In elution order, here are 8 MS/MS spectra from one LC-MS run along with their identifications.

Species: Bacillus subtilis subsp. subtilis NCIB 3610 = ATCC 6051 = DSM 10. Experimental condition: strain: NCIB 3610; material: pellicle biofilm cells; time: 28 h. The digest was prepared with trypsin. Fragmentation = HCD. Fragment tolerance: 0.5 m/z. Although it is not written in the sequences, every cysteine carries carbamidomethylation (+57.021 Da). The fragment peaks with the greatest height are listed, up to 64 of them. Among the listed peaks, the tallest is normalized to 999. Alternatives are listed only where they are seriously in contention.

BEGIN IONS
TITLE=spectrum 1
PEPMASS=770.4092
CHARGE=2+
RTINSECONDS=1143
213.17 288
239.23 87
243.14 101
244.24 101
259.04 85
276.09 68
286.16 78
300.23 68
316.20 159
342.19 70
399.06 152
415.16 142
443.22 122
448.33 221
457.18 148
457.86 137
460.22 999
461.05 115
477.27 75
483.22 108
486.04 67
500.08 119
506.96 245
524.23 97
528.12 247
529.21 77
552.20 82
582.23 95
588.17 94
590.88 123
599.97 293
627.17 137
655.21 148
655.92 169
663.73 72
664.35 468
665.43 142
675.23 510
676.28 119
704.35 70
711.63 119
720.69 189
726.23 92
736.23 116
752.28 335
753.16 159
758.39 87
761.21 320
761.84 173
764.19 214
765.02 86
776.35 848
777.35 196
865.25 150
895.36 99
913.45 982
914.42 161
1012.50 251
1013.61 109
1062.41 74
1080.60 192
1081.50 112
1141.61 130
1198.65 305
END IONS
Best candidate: VLEGEVHTSKPSTR
Reliability: firm, 99%
What each peak is: b2 = 213.17, y2-17 = 259.04, y2 = 276.09, b3 = 342.19, b4 = 399.06, y4-17 = 443.22, y8(2+) = 457.18, y4 = 460.22, y4 M+1 = 461.05, a5 = 500.08, y9(2+) = 506.96, b5 = 528.12, b5 M+1 = 529.21, y5 = 588.17, y11(2+) = 599.97, b6 = 627.17, y12(2+) = 664.35, y6 = 675.23, y6 M+1 = 676.28, y7-18 = 758.39, precursor-18(2+) = 761.21, b7 = 764.19, b7 M+1 = 765.02, y7 = 776.35, y7 M+1 = 777.35, b8 = 865.25, y8-18 = 895.36, y8 = 913.45, y8 M+1 = 914.42, y9 = 1012.50, y9 M+1 = 1013.61, b10-18 = 1062.41, b10 = 1080.60, b10 M+1 = 1081.50, y10 = 1141.61, y11 = 1198.65

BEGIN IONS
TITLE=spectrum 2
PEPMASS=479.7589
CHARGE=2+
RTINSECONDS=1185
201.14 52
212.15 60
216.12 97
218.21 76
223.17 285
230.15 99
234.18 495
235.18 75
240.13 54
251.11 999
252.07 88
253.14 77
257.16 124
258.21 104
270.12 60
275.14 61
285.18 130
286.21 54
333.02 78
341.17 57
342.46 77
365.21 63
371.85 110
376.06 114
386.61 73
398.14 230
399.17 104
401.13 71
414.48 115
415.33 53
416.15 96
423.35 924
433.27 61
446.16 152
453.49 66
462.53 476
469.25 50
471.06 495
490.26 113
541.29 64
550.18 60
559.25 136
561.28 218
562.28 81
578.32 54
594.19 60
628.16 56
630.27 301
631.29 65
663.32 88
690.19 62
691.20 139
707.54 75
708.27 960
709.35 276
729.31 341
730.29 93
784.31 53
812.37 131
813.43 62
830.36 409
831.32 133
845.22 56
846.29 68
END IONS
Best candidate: LHFANTQK
Reliability: firm, 99%
What each peak is: a2 = 223.17, b2 = 251.11, y2-18 = 257.16, y2 = 275.14, y3 = 376.06, b3 = 398.14, y7(2+) = 423.35, b4 = 469.25, precursor-18(2+) = 471.06, y4 = 490.26, y5 = 561.28, y5 M+1 = 562.28, y6 = 708.27, y6 M+1 = 709.35, b7 = 812.37, b7 M+1 = 813.43

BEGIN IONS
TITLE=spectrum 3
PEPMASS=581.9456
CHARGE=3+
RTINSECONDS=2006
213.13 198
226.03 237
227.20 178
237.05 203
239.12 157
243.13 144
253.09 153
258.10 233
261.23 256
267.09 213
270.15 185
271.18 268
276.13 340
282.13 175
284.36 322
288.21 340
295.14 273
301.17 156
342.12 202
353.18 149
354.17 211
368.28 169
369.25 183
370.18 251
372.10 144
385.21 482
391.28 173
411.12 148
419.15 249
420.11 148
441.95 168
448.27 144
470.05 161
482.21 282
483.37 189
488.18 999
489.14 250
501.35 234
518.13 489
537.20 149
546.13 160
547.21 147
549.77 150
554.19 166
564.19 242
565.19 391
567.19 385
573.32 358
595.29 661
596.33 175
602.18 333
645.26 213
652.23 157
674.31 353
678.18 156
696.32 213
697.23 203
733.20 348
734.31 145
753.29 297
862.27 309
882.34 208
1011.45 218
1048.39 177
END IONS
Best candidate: LRDPLTGEEMNPDEK
Reliability: firm, 99%
What each peak is: b2-17 = 253.09, y2-18 = 258.10, b2 = 270.15, y2 = 276.13, b3 = 385.21, b8(2+) = 441.95, b4 = 482.21, y4 = 488.18, y4 M+1 = 489.14, b5 = 595.29, b5 M+1 = 596.33, y5 = 602.18, b6 = 696.32, y6 = 733.20, y6 M+1 = 734.31, b7 = 753.29, y7 = 862.27, b8 = 882.34, b9 = 1011.45, y9 = 1048.39

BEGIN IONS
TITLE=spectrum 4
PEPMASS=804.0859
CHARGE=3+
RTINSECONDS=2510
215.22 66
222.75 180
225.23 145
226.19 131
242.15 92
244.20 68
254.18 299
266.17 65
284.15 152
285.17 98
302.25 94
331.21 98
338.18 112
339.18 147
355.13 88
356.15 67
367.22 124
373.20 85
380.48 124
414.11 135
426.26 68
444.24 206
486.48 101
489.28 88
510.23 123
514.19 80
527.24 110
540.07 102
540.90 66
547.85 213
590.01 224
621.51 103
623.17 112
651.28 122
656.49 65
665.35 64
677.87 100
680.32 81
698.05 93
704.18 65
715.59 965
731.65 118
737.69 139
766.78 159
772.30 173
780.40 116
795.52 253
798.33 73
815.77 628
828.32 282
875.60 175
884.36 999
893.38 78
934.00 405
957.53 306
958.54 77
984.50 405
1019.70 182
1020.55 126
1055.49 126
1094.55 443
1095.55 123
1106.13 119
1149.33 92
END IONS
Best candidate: ISTAATVHSIPALEMEEADRLR
Reliability: firm, 99%
What each peak is: y3(2+) or b5(2+) = 222.75, b3-18 = 284.15, b3 = 302.25, b4-18 = 355.13, b4 = 373.20, y6(2+) = 380.48, y3 or b5 = 444.24, y8(2+) = 510.23, b6-18 = 527.24, b11(2+) = 540.07, y17(3+) = 656.49, y18(3+) = 680.32, y12(2+) = 715.59, y20(3+) = 737.69, y13(2+) = 772.30, precursor-18(3+) = 798.33, y14(2+) = 815.77, y15(2+) = 884.36, y18(2+) or y8 = 1019.70, y19(2+) = 1055.49, y21(2+) = 1149.33

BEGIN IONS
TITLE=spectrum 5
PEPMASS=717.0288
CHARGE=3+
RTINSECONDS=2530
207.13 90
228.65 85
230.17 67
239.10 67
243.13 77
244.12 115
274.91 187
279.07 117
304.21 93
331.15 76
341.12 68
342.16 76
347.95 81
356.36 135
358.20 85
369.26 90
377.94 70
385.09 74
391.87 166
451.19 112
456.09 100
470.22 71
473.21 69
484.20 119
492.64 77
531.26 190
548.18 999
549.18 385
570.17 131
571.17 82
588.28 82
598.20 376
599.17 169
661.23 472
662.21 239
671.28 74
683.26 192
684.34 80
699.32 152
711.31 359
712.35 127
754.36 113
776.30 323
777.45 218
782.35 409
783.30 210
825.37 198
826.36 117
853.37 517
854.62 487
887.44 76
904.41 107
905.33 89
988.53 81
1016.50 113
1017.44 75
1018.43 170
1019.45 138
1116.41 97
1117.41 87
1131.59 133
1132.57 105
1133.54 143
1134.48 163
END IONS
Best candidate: VREVNLAAYDNQDLPFER
Reliability: firm, 99%
What each peak is: b2-17 = 239.10, y2 = 304.21, y5(2+) = 331.15, b6(2+) = 356.36, b3 = 385.09, b7(2+) = 391.87, y3 = 451.19, b4 = 484.20, y4 = 548.18, y4 M+1 = 549.18, b5 = 598.20, b5 M+1 = 599.17, y5 = 661.23, y5 M+1 = 662.21, b6 = 711.31, b6 M+1 = 712.35, a7 = 754.36, y6 = 776.30, b7 = 782.35, b7 M+1 = 783.30, a8 = 825.37, b8 = 853.37, y7-17 = 887.44, y7 = 904.41, b9 = 1016.50, b9 M+1 = 1017.44, y8 = 1018.43, y8 M+1 = 1019.45, y9-17 = 1116.41, y9-17 M+1 = 1117.41, b10 = 1131.59, b10 M+1 = 1132.57, y9 = 1133.54

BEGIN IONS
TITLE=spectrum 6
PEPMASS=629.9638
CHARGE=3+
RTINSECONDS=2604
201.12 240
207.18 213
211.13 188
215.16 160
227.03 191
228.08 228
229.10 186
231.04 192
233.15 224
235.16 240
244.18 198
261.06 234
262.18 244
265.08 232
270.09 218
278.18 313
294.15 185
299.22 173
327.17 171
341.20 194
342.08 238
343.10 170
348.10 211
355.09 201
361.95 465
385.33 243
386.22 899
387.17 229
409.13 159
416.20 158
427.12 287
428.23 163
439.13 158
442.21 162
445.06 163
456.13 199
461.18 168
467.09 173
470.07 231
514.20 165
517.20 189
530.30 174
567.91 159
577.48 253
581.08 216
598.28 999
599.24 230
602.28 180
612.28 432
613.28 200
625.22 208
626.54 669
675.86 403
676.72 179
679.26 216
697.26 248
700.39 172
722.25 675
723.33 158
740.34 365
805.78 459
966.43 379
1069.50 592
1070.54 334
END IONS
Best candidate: AYLLNPEDYSPGETYR
Reliability: good, 90%
What each peak is: a2 = 207.18, b2 = 235.16, b3 = 348.10, y6(2+) = 361.95, y3 = 439.13, b4 = 461.18, y5 = 625.22, y6 = 722.25, y6 M+1 = 723.33

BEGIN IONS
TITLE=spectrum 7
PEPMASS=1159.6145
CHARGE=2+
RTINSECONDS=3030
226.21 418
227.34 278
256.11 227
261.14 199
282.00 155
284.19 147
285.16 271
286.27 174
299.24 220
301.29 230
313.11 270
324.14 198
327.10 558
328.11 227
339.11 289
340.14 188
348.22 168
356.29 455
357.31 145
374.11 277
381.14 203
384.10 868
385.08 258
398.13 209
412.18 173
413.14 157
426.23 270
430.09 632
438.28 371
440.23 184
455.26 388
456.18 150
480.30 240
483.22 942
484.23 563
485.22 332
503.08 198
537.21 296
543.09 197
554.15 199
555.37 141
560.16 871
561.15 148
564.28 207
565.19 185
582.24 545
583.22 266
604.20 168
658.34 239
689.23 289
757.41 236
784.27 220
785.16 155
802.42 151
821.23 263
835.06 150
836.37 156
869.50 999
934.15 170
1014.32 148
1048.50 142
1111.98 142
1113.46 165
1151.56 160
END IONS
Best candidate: VVAGVGVPQITAIYDCATEARK
Reliability: good, 90%
What each peak is: y2-18 = 285.16, b4 = 327.10, y3 = 374.11, a5 = 398.13, b5 = 426.23, a6 = 455.26, b6 = 483.22, y4 = 503.08, b7-18 = 564.28, b7 = 582.24, b7 M+1 = 583.22, y5 = 604.20, y9 = 1113.46

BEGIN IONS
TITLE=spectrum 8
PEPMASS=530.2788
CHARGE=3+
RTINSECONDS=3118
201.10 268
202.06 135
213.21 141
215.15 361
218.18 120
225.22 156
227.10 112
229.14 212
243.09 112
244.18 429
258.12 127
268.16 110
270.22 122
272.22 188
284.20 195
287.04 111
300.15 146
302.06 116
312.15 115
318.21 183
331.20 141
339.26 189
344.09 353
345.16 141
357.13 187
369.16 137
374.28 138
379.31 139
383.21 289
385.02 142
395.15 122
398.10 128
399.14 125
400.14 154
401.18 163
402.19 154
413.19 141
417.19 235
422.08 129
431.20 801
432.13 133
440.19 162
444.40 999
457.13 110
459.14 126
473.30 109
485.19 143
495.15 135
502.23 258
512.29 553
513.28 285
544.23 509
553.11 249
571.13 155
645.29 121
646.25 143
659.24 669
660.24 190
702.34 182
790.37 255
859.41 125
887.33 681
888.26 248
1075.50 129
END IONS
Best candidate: TISVIGMPMDLGQAR
Reliability: firm, 99%
What each peak is: b2 = 215.15, b3-18 = 284.20, b3 = 302.06, y3-17 = 357.13, y3 = 374.28, b4-18 = 383.21, b8(2+) = 400.14, b4 = 401.18, y4-18 = 413.19, y4 = 431.20, y4 M+1 = 432.13, y8(2+) = 444.40, y5 = 544.23, y6 = 659.24, y6 M+1 = 660.24, b7 = 702.34, y7 = 790.37, y8 = 887.33, y8 M+1 = 888.26, y10 = 1075.50